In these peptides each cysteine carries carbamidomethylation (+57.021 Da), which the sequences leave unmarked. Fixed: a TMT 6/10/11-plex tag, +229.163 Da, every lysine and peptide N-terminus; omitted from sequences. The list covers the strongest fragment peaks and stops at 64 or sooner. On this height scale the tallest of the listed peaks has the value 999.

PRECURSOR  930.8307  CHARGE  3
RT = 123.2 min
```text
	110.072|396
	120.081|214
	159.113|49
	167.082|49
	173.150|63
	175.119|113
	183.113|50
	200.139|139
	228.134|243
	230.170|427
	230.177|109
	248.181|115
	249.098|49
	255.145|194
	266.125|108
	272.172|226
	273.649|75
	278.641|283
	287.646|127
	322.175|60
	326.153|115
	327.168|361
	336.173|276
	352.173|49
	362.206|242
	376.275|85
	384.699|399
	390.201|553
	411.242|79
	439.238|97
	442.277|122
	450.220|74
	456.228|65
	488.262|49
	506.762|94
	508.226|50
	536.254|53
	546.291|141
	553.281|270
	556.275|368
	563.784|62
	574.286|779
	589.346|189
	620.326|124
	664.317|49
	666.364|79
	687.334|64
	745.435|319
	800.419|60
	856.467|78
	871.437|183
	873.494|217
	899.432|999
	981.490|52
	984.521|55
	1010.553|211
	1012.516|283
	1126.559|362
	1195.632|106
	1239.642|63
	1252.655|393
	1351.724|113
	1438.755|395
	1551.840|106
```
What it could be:
1. CPSPPMINLISVGGQHQGVFGLPR (high, 99%)
Modifications: only the fixed ones | Molecular formula: C121[13C]4H201N34[15N]O33S2 | Explained intensity: 75% | Cleavages seen: 17 of 23 | From protein: Palmitoyl-protein thioesterase 1 (PPT1, P50897) | Position in protein: 128-151 | Measured neutral mass: 2789.470 Da | Residues the ladder does not order: P2-S3, P4-M6, G14-Q15, G18-V19, G21-L22
Peak annotations:
```text
	110.072|396 Imm-H
	120.081|214 Imm-F
	159.113|49 ?
	167.082|49 ?
	173.150|63 ?
	175.119|113 y1
	183.113|50 ?
	200.139|139 internal IN-CO
	228.134|243 internal IN
	230.170|427 cleaved tag
	230.177|109 ?
	248.181|115 ?
	249.098|49 ?
	255.145|194 y2-NH3
	266.125|108 internal QH
	272.172|226 y2
	273.649|75 ?
	278.641|283 ?
	287.646|127 ?
	322.175|60 ?
	326.153|115 internal PPM
	327.168|361 ?
	336.173|276 ?
	352.173|49 ?
	362.206|242 a1
	376.275|85 ?
	384.699|399 ?
	390.201|553 b1
	411.242|79 ?
	439.238|97 internal PPMI
	442.277|122 y4
	450.220|74 ?
	456.228|65 internal PMIN
	488.262|49 ?
	506.762|94 ?
	508.226|50 ?
	536.254|53 ?
	546.291|141 a3
	553.281|270 internal PPMIN
	556.275|368 b3-H2O
	563.784|62 ?
	574.286|779 b3
	589.346|189 y5
	620.326|124 ?
	664.317|49 ?
	666.364|79 internal PPMINL
	687.334|64 ?
	745.435|319 y7
	800.419|60 ?
	856.467|78 y8-NH3
	871.437|183 a6
	873.494|217 y8
	899.432|999 b6
	981.490|52 ?
	984.521|55 a7
	1010.553|211 y9
	1012.516|283 b7
	1126.559|362 b8
	1195.632|106 y11
	1239.642|63 b9
	1252.655|393 y12
	1351.724|113 y13
	1438.755|395 y14
	1551.840|106 y15
```

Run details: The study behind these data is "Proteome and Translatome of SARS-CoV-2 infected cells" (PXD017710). The specimen is from Homo sapiens. Sample conditions: run type: fraction series; material: cells; fraction: 8. Protease: trypsin. Note that the data were acquired on Q Exactive HF with HCD fragmentation.